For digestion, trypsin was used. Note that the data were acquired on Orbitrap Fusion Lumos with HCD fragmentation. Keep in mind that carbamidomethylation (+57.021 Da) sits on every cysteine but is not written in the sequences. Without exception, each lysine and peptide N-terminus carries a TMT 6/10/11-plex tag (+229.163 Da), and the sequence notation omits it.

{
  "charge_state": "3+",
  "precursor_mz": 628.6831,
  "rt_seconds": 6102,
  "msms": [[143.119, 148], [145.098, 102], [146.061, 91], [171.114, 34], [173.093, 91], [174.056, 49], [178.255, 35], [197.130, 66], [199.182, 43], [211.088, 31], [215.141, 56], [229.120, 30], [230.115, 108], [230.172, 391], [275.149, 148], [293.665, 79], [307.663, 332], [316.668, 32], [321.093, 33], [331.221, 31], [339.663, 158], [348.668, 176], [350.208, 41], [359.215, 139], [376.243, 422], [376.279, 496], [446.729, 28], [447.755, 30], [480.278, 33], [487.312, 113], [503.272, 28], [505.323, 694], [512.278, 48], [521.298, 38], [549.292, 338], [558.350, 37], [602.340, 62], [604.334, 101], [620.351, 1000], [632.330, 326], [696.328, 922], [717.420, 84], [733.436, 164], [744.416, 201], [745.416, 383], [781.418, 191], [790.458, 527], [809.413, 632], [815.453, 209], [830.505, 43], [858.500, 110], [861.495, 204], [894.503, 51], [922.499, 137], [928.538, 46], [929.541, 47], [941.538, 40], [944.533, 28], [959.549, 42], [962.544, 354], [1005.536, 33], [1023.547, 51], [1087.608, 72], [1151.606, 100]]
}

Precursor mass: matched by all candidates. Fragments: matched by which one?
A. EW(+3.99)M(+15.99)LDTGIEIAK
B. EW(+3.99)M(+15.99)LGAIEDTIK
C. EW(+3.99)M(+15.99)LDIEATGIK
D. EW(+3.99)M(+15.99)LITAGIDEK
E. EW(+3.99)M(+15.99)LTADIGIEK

Option: D; peptide: EW(+3.99)M(+15.99)LITAGIDEK.

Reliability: high
Fragment ions:
620.35: y3
696.33: b3
505.32: y2
809.41: b4
790.46: y5
376.28: y1
230.17: cleaved tag
745.42: b4-CH4SO
962.54: y7
549.29: b2
632.33: b3-CH4SO
861.50: y6
781.42: a4
733.44: y4
143.12: internal-GI-CO
359.22: b1
922.50: b5
487.31: y2-H2O
858.50: b5-CH4SO
230.12: internal-TAG
145.10: internal-TA-CO
1151.61: b8
173.09: internal-TA
1087.61: b8-CH4SO
197.13: internal-IT-H2O
602.34: y3-H2O
215.14: internal-IT
1023.55: b6
894.50: a5
959.55: b6-CH4SO
521.30: a2
171.11: internal-GI
1005.54: b6-H2O
331.22: a1
229.12: internal-ID
944.53: y7-H2O